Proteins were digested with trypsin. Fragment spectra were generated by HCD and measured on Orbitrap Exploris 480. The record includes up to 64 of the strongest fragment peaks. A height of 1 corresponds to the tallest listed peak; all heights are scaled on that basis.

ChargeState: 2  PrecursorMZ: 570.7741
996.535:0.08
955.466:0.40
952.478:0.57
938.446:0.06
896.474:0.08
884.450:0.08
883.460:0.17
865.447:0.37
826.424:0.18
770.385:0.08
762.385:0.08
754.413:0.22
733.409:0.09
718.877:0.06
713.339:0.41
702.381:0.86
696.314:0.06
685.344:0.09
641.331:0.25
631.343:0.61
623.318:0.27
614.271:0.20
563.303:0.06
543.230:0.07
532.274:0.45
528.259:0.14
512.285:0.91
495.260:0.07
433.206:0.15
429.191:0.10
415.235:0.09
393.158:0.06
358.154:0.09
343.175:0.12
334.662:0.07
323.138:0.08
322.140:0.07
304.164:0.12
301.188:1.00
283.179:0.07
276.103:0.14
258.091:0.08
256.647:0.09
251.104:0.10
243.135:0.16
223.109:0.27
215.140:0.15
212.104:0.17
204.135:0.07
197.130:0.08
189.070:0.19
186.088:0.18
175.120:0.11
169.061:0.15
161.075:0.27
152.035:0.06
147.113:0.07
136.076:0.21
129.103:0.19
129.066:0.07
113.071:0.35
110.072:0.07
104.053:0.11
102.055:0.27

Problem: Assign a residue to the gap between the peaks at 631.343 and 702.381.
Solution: The interval measures 71.038 and matches alanine (A), residue mass 71.037.

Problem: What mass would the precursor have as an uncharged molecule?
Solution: By the relation M = (m/z − 1.00728) × 2, M is 1139.534 Da.

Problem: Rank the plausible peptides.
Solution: GMSYAVVEER [99%]

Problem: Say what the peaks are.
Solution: immonium E (102.055), immonium M (104.053), immonium Y (136.076), a2 (161.075), y1 (175.120), b2 (189.070), b3-H2O (258.091), b3 (276.103), y2 (304.164), int(SYA) (322.140), y3 (433.206), y4 (532.274), y5 (631.343), y6 (702.381), y7 (865.447), y8 (952.478)
Further peaks fit a co-eluting peptide: GQYGHAVIEIEPNPGK, 3+, precursor 570.30. Ions: y1 (147.113), b2 (186.088), y2 (204.135), y3 (301.188), y4 (415.235), y5 (512.285), b5 (543.230), b6 (614.271), y6 (641.331), b7 (713.339), y7 (754.413), b8 (826.424), y8 (883.460), b9 (955.466), y9 (996.535)